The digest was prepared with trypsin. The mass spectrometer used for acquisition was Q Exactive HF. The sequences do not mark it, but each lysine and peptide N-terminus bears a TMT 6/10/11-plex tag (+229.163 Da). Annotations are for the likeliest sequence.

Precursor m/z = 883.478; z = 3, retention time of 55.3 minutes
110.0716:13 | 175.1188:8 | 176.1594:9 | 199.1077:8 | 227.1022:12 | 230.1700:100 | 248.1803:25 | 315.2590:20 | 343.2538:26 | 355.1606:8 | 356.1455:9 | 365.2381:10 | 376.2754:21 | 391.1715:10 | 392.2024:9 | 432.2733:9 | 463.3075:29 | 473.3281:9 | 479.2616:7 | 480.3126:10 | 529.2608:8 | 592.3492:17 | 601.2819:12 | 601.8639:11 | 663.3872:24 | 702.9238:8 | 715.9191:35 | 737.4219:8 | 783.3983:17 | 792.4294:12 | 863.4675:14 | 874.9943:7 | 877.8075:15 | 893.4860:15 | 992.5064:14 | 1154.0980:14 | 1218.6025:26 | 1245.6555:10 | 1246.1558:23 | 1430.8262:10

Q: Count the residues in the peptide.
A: It has 19 residues.

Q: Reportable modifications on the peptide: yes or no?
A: No, nothing to report.

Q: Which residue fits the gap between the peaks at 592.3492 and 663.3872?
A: Observed difference: 71.0380. Matching residue: alanine (A). Residue mass: 71.0371.

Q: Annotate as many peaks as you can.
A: y1 376.2754 | y2 463.3075 | y3 592.3492 | y4 663.3872 | y5 792.4294 | y6 863.4675 | y7 992.5064 | y9 1218.6025 | b1 343.2538 | b2 480.3126 | b5++ 432.2733 | b8++ 601.8639 | b10 1430.8262 | b10++ 715.9191 | b13++ 893.4860 | a1 315.2590 | precursor-NH3+++ 877.8075 | int(EP-CO) 199.1077 | int(EP) 227.1022 | int(EPE) 356.1455 | imm. H 110.0716 | tag ion 230.1700

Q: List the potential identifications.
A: IHINRPLEVEPEEAEAESK
Estimated confidence: confident
Other candidates: none close

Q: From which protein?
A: Lon protease homolog, mitochondrial (LONP1, F7CA98), residues 215 to 233.